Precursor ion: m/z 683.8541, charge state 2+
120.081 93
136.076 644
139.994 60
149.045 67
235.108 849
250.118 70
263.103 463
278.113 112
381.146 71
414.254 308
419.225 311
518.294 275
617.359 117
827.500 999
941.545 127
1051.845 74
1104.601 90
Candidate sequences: {"DFYNPLVVSGQK": 0.99}
Elemental formula: C63H95N15O19; Error: +0.6 ppm; Intensity explained: 94%; Backbone bonds with an ion: 6 of 11; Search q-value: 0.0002; Neutral mass: 1365.694 Da; Order not shown by the fragments: D1-F2, P5-L6, S9-K12
Annotated peaks: y4+ = 419.225 | y5+ = 518.294 | y6+ = 617.359 | y8+ = 827.500 | y8++ = 414.254 | y9+ = 941.545 | y10+ = 1104.601 | b2+ = 263.103 | a2+ = 235.108 | YN-CO internal = 250.118 | YN internal = 278.113 | imm(F) = 120.081 | imm(Y) = 136.076

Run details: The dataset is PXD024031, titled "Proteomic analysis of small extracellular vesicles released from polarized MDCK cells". Source species: Canis lupus familiaris. Conditions of this sample: strain: MDCK; material: small extracellular vesicles (100,000 g pellet) from conditioned medium; medium: culture medium without fetal bovine serum. Enzymatic digestion was performed using trypsin. Spectrometer: Q Exactive.